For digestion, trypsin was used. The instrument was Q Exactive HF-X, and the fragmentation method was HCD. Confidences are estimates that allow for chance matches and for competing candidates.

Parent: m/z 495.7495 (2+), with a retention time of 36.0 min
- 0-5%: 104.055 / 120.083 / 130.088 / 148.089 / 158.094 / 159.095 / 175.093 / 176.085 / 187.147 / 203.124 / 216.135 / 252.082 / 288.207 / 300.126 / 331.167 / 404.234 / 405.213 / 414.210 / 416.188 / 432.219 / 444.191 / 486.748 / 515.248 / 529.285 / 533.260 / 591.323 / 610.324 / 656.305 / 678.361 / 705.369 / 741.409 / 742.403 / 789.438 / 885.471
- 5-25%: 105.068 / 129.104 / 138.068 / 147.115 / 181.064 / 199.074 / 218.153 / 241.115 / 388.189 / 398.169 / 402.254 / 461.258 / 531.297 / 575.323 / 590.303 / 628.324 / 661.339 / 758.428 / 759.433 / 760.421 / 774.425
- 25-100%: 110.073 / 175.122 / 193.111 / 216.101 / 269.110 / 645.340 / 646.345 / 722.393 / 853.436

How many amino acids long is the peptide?
A total of 8 residues.

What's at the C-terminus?
Arginine, symbol R.

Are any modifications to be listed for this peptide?
Negative.

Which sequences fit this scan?
HMFGITER
Confidence in the match: 90%
Competing matches: none in contention

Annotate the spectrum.
mz,ion
104.055,immonium M
110.073,immonium H
120.083,immonium F
158.094,y1-NH3
175.122,y1
241.115,a2
269.110,b2
388.189,y3-NH3
398.169,b3-H2O
405.213,y3
486.748,precursor-H2O^2
575.323,y5
705.369,y6-NH3
722.393,y6
853.436,y7

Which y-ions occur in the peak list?
y1, y3, y5, y6 and y7.